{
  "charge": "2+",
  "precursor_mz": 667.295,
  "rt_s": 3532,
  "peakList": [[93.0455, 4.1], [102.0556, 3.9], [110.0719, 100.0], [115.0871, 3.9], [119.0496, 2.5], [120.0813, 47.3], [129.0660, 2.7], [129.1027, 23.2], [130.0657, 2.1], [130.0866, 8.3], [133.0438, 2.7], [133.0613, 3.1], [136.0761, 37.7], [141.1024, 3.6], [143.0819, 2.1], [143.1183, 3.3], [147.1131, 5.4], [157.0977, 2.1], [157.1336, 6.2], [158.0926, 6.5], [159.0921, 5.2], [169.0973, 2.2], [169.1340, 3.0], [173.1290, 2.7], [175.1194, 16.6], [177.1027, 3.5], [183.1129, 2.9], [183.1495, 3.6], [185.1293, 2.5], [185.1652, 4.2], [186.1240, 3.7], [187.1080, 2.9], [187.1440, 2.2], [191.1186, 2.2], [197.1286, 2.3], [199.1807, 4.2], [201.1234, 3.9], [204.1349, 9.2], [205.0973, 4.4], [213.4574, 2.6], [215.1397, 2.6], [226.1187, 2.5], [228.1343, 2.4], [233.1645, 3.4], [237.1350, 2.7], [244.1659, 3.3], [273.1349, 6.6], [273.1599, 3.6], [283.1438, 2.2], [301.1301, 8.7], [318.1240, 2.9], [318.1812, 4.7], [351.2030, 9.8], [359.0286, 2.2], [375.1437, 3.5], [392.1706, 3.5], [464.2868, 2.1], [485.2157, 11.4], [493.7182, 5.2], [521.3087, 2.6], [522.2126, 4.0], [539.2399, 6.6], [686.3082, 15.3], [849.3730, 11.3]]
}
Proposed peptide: (fo)-GYVHYFFGC(cam)R 85%
Modifications: formylation on the N-terminus and carbamidomethylation on C9
Molecular formula: C63H80N16O15S
Cleavages seen: 6 of 9
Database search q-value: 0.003
Source protein: Sulfhydryl oxidase 1 (QSOX1, O00391)
Residues: 441-450
Protein's organism: Homo sapiens
Peak labels: 110.07 -> imm(H), 120.08 -> imm(F), 136.08 -> imm(Y), 175.12 -> y1+, 686.31 -> y5+, 485.22 -> b4+, 849.37 -> y6+, 301.13 -> internal HY, 273.13 -> internal HY-CO, 539.24 -> y4+, 158.09 -> y1-NH3+, 493.72 -> y7++, 205.10 -> internal FG, 522.21 -> y4-NH3+, 375.14 -> y3-NH3+, 177.10 -> internal FG-CO, 392.17 -> y3+, 318.12 -> y2-NH3+, 237.14 -> internal VH, 133.04 -> imm(C(cam))

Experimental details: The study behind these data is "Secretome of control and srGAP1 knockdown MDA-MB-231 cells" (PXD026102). Organism: Homo sapiens. Recorded for this sample: strain: MDA-MB-231; material: conditioned medium (secretome); health: breast cancer; time: 48 h conditioning. The peptides result from digestion with trypsin. The instrument used was Q Exactive HF.